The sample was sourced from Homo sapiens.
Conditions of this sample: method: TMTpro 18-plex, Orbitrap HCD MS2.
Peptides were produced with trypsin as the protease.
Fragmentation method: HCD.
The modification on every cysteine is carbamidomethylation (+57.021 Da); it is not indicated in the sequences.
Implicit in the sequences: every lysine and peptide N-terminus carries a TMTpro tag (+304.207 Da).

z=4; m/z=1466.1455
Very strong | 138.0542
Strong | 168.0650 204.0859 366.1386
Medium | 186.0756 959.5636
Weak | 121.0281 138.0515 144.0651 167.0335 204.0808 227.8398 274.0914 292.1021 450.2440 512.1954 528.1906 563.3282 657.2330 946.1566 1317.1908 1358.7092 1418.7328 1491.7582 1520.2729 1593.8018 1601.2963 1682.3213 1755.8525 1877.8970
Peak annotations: none
Rank 1: unassigned
Neutral mass: 5860.553 Da